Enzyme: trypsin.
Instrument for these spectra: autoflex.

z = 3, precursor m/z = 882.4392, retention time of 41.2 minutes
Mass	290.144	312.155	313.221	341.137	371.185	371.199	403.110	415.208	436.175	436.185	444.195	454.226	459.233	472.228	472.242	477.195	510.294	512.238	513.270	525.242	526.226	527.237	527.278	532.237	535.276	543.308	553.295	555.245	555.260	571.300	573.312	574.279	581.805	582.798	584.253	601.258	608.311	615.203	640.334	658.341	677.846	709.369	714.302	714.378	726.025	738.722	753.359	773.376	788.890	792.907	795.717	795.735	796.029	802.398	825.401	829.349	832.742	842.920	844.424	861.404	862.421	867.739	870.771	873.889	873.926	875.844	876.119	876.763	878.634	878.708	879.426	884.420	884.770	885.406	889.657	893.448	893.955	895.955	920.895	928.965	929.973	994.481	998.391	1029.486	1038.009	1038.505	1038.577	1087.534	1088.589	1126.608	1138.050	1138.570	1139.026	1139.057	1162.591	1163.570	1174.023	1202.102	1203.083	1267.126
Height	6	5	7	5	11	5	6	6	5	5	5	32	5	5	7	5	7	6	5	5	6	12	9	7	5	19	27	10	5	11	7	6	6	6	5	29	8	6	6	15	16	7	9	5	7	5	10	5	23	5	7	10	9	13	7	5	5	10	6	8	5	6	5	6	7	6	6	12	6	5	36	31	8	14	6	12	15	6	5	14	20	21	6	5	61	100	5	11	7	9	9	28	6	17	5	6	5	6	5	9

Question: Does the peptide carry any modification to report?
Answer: None.

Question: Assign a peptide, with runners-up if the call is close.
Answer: LEQTVSMATTTQPMTQHLHVTYK (99%)

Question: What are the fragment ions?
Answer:
- 371.199: b(3)
- 454.226: b(4)-H2O
- 472.242: b(4)
- 510.294: y(4)
- 513.270: y(8)++
- 543.308: a(5)
- 553.295: b(5)-H2O
- 571.300: b(5)
- 640.334: b(6)-H2O
- 658.341: b(6)
- 677.846: y(11)++
- 842.920: y(14)++
- 876.763: p-NH3+++
- 893.448: y(15)++
- 893.955: y(15)++ iso1
- 928.965: y(16)++
- 994.481: y(17)++
- 1029.486: y(18)-NH3++
- 1038.009: y(18)++
- 1038.505: y(18)++ iso1
- 1087.534: y(19)++
- 1126.608: y(9)
- 1138.050: y(20)++
- 1163.570: b(11)
- 1202.102: y(21)++

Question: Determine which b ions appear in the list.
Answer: b3, b4, b5, b6 and b11.

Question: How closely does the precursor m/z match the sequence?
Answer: Error -1.2 ppm vs. calculated m/z 882.4402.

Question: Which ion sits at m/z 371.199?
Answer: Ion: b(3). m/z: 371.199. Corresponds to the first 3 residues (LEQ), charge 1+.